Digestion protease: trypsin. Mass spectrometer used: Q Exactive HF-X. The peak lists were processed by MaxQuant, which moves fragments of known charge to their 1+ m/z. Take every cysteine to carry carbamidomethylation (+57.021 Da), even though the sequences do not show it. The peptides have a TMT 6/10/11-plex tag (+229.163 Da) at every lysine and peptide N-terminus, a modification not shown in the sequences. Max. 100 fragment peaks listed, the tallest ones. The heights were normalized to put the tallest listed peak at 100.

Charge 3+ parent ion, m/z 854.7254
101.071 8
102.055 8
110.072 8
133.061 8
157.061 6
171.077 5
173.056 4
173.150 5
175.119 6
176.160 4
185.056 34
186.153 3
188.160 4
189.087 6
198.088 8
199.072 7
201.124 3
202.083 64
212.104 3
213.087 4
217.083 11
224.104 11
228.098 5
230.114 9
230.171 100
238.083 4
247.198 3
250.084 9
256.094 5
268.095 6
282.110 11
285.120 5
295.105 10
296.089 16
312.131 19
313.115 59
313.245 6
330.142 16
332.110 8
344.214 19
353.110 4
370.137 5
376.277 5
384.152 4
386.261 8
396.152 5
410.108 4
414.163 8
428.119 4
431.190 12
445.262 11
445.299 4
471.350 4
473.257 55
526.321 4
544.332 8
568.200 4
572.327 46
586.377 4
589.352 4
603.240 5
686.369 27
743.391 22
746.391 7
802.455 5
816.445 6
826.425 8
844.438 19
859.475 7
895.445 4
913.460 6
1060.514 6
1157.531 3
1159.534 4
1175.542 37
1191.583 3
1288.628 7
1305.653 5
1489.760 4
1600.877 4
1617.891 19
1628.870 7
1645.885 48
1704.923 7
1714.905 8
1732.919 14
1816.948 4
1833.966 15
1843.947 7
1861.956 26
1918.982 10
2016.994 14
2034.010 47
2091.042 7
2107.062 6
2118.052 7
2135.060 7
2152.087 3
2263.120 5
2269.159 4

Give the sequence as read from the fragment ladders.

A precursor at m/z 854.7254 with charge 3+ means a neutral mass of 2561.154 Da.

b ladder, starting at 1.007 for a proton, read from the N-terminus:
b1 344.214: +343.207 = N with the terminal +229.16
b2 473.257: +129.043 = E
b3 572.327: +99.070 = V
b4 686.369: +114.042 = N
b5 743.391: +57.022 = G
b6 844.438: +101.047 = T
b8 1060.514: +216.076 = a mass that would fit D + T, or E + S
b9 1175.542: +115.028 = D
b10 1288.628: +113.086 = L/I
b11 1645.885: +357.257 = K(+229.16)
b12 1732.919: +87.034 = S
b13 1861.956: +129.037 = E
b14 1918.982: +57.026 = G
b15 2034.010: +115.028 = D
b16 2135.060: +101.050 = T
b17 2263.120: +128.060 = Q
Subtract the last b ion from the whole peptide (MH+, less water): 281.03 = a gap (residues unknown)

So far the sequence reads NEVNGT[gap 216.076]DLKSEGDTQ[gap 281.03], with masses in place of the unread parts. Mass does not tell L from I, so L stands for either.

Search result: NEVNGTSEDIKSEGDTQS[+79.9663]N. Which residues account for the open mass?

The gap of 216.076 is SE, calculated 216.075.
The gap of 281.03 is S[+79.9663]N, calculated 281.041.
Peptide mass: 2561.154 Da (calculated).

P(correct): 99%
Peak annotations: [(101.071, "imm(Q)"), (102.055, "imm(E)"), (133.061, "y_1"), (171.077, "int TS-18"), (173.056, "int GD"), (189.087, "int TS"), (199.072, "int SE-18"), (202.083, "y_2-98"), (212.104, "int TQ-18"), (217.083, "int SE"), (230.114, "int TQ"), (230.171, "whole tag"), (330.142, "y_3-98"), (332.110, "int SED"), (344.214, "b_1"), (410.108, "y_3-18"), (428.119, "y_3"), (431.190, "y_4-98"), (445.262, "a_2"), (445.299, "int KS"), (471.350, "int IK"), (473.257, "b_2"), (544.332, "a_3"), (572.327, "b_3"), (586.377, "int DIK"), (603.240, "y_6-98"), (686.369, "b_4"), (743.391, "b_5"), (816.445, "a_6"), (826.425, "b_6-18"), (844.438, "b_6"), (913.460, "b_7-18"), (1060.514, "b_8"), (1157.531, "b_9-18"), (1175.542, "b_9"), (1288.628, "b_10"), (1617.891, "a_11"), (1628.870, "b_11-17"), (1645.885, "b_11"), (1704.923, "a_12"), (1714.905, "b_12-18"), (1732.919, "b_12"), (1833.966, "a_13"), (1843.947, "b_13-18"), (1861.956, "b_13"), (1918.982, "b_14"), (2016.994, "b_15-17"), (2034.010, "b_15"), (2107.062, "a_16"), (2135.060, "b_16"), (2263.120, "b_17")]